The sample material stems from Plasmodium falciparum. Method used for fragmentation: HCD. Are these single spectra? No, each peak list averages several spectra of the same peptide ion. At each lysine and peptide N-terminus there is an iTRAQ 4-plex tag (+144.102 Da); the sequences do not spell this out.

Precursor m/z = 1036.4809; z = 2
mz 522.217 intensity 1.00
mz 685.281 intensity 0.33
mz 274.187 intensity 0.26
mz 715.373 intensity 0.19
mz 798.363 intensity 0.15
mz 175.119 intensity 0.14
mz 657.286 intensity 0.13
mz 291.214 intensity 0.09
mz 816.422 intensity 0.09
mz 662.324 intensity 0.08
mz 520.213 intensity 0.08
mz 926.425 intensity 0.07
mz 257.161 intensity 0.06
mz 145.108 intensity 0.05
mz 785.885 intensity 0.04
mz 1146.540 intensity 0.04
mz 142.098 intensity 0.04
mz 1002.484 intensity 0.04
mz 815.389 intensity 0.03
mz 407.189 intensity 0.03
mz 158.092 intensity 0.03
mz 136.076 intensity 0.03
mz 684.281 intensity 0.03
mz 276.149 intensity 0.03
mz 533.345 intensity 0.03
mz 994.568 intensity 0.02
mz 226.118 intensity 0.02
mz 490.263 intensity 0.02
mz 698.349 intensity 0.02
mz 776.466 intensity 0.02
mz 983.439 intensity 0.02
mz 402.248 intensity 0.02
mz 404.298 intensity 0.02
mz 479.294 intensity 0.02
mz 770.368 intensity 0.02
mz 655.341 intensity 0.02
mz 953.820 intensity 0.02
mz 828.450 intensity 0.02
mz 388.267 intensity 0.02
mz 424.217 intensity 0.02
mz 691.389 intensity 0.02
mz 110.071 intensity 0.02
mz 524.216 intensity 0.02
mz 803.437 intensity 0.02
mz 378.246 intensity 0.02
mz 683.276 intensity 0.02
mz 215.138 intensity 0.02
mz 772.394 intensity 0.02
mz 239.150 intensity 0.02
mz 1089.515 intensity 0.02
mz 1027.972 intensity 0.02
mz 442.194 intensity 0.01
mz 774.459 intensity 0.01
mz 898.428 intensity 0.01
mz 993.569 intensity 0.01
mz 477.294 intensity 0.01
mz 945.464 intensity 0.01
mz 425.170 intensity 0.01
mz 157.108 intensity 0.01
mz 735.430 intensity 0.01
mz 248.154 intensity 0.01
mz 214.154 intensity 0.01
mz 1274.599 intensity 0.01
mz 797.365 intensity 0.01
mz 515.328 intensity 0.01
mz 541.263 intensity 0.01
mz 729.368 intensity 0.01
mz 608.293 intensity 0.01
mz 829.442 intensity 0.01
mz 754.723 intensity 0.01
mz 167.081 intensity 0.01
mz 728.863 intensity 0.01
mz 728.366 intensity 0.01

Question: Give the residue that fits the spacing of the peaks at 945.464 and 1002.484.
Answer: A difference of 57.020 is observed; it matches glycine (G), residue mass 57.021.

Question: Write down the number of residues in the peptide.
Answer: 17 residues in total.

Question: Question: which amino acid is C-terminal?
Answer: R (arginine).

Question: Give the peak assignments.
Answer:
175.119  y1 +R
274.187  y2 +V
490.263  y4 +TD
715.373  y6 +PQ
816.422  y7 +T
945.464  y8 +E
1002.484  y9 +G
1089.515  y10 +S
1146.540  y11 +G
1274.599  y12 +Q
276.149  b1 +M
407.189  b2 +M
522.217  b3 +D
685.281  b4 +Y
798.363  b5 +L
926.425  b6 +Q
983.439  b7 +G
157.108  y1-H2O
158.092  y1-NH3
257.161  y2-NH3
698.349  y6-NH3
248.154  a1
657.286  a4
770.368  a5
898.428  a6
1027.972  prec-NH3²⁺
226.118  internal PQ
442.194  internal PQTD
541.263  internal PQTDV
136.076  immonium Y
145.108  whole tag

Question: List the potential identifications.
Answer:
#1 MMDYLQGSGETPQTDVR [0.99]